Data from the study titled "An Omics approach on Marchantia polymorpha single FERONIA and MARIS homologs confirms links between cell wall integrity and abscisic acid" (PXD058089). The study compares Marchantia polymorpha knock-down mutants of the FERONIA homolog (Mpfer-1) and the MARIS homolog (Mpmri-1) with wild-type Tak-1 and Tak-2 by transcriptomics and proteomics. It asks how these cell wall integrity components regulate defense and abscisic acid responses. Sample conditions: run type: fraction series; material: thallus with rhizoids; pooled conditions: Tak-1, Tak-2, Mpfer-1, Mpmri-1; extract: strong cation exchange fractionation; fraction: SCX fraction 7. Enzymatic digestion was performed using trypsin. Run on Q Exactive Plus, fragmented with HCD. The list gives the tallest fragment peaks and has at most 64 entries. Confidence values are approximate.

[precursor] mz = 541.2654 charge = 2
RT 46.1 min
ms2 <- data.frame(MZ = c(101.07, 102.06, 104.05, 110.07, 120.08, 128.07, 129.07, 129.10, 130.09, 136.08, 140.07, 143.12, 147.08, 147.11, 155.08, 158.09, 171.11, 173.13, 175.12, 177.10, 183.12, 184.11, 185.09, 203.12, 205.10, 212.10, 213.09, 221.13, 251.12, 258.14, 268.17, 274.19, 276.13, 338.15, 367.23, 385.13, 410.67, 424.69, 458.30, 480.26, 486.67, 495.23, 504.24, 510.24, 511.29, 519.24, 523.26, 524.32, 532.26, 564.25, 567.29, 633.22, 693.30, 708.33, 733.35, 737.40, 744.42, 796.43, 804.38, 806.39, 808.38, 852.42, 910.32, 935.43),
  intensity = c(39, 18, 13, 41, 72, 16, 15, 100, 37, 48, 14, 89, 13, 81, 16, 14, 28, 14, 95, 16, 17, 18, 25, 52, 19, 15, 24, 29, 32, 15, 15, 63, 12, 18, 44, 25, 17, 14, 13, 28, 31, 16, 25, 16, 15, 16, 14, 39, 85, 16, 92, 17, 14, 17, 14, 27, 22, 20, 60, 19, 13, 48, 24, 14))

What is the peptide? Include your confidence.
#1 QTDGLSGFTR | high

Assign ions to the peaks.
- 101.07: a1
- 120.08: imm F
- 158.09: y1-NH3
- 175.12: y1
- 212.10: b2-H2O
- 213.09: b2-NH3
- 258.14: internal-GLS
- 385.13: b4-NH3
- 480.26: y4
- 532.26: precursor-H2O++
- 567.29: y5
- 737.40: y7
- 852.42: y8

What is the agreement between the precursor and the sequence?
From the calculated m/z, 541.2673, an error of -3.5 ppm follows.

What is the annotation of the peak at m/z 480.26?
You are looking at y4 at m/z 480.26, which corresponds to the last 4 residues (GFTR), charge 1+.